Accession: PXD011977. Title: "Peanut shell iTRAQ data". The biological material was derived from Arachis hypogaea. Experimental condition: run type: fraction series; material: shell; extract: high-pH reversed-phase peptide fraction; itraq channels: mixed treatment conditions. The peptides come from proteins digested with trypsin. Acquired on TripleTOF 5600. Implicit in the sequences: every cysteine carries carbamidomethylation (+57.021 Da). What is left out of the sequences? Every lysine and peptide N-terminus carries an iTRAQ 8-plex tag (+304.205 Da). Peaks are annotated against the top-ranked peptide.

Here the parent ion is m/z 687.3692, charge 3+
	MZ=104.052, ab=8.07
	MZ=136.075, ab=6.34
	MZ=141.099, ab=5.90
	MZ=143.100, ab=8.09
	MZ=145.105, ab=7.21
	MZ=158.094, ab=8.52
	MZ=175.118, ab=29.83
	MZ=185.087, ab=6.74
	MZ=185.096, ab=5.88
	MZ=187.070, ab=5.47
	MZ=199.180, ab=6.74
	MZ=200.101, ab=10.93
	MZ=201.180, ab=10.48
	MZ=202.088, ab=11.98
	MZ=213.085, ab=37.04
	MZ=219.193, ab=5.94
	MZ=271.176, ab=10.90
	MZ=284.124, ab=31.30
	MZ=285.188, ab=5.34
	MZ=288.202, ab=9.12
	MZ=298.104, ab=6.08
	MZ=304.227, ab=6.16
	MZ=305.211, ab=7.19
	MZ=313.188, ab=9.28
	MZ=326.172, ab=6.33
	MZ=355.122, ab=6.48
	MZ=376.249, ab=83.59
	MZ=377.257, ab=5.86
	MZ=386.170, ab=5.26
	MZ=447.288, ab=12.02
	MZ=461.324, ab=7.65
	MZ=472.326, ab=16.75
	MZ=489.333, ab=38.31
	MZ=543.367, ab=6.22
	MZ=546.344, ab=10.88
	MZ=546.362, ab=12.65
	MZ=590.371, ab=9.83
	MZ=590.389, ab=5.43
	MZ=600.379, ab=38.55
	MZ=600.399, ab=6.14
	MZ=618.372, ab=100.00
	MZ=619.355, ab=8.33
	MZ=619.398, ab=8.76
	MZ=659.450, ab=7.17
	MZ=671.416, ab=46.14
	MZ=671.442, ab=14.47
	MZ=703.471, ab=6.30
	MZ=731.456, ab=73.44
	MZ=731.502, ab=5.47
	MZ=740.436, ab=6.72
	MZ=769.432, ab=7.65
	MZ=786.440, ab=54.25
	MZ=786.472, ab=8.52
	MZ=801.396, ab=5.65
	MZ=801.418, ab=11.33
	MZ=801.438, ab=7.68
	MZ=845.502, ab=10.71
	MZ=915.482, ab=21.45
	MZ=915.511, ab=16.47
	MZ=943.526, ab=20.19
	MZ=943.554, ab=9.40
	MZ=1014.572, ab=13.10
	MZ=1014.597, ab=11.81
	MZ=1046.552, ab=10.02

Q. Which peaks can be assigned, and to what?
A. immonium M (104.052), y1-NH3 (158.094), y1 (175.118), DA internal (187.070), AGA internal (200.101), PD internal (213.085), y2-NH3 (271.176), PDA internal (284.124), y2 (288.202), tag ion (305.211), GAAL internal (313.188), LPD internal (326.172), b1 (376.249), y4 (472.326), b2 (489.333), y5 (543.367), y6 (600.379), b3 (618.372), y7 (671.416), b4 (731.456), y8 (786.440), y9 (915.482), b7 (1014.572)

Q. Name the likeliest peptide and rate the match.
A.
1. AIELPDAMEN(deam)AGAALIR, probability 99%

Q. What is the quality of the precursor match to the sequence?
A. A theoretical m/z of 687.3715 puts the error at -3.3 ppm.

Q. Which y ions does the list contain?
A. y1, y2, y4, y5, y6, y7, y8 and y9.

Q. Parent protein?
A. RuBisCO large subunit-binding protein subunit alpha (Ahy_A03g016918, A0A445E4X3), residues 175 to 191 (shared; other genes: 1).